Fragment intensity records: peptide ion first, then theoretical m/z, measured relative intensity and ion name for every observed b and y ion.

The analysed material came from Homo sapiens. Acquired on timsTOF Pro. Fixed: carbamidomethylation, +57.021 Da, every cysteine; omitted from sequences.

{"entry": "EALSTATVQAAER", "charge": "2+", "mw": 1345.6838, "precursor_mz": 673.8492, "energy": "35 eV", "peak_list": {"304.162": [639, "y2"], "375.199": [949, "y3"], "401.203": [416, "b4"], "446.236": [999, "y4"], "574.294": [496, "y5"], "673.363": [832, "y6"], "774.410": [168, "y7"], "845.448": [614, "y8"], "946.495": [757, "y9"], "1033.527": [496, "y10"], "1146.611": [478, "y11"]}}

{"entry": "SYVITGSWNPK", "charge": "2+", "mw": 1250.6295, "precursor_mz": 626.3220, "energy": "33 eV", "peak_list": {"251.103": [854, "b2"], "350.171": [772, "b3"], "463.255": [490, "b4"], "631.320": [590, "y5"], "688.341": [926, "y6"], "789.389": [999, "y7"], "902.473": [854, "y8"], "1001.541": [608, "y9"]}}

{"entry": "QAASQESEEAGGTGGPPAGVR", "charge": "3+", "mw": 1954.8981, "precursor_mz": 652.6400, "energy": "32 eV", "peak_list": {"298.679": [999, "y6++"], "486.231": [471, "b5"], "499.299": [842, "y5"], "596.352": [757, "y6"], "615.273": [485, "b6"], "653.373": [492, "y7"], "710.394": [871, "y8"], "811.442": [678, "y9"], "831.348": [78, "b8"], "868.464": [328, "y10"], "914.427": [478, "y20++"], "925.485": [799, "y11"], "960.391": [521, "b9"], "996.522": [64, "y12"], "1031.428": [928, "b10"], "1088.449": [457, "b11"]}}

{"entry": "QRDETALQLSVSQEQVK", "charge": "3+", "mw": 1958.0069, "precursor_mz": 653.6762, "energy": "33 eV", "peak_list": {"351.164": [999, "b6++"], "529.237": [635, "b4"], "571.794": [737, "b10++"], "630.284": [830, "b5"], "631.341": [999, "y5"], "701.321": [533, "b6"], "718.373": [500, "y6"], "814.405": [669, "b7"], "817.441": [542, "y7"], "904.473": [449, "y8"], "942.464": [525, "b8"], "1017.557": [787, "y9"]}}

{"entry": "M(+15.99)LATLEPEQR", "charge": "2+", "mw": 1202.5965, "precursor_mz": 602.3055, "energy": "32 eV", "peak_list": {"332.164": [999, "b3"], "529.273": [614, "y4"], "658.315": [715, "y5"], "771.400": [678, "y6"], "772.391": [806, "b7"], "872.447": [907, "y7"], "943.484": [449, "y8"]}}

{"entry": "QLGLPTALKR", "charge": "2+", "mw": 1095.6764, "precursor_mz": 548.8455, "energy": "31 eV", "peak_list": {"242.150": [116, "b2"], "299.171": [115, "b3"], "412.255": [71, "b4"], "685.436": [301, "y6"], "798.520": [112, "y7"], "855.541": [999, "y8"]}}

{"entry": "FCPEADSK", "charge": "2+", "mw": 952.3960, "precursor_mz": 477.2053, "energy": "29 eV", "peak_list": {"234.145": [195, "y2"], "308.106": [190, "b2"], "349.172": [220, "y3"], "420.209": [230, "y4"], "549.251": [188, "y5"], "646.304": [999, "y6"], "806.335": [197, "y7"]}}

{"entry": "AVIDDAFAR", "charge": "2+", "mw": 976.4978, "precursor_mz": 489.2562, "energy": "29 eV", "peak_list": {"393.224": [752, "y3"], "579.289": [474, "y5"], "694.315": [708, "y6"], "732.356": [411, "b7"], "803.393": [493, "b8"], "807.400": [999, "y7"]}}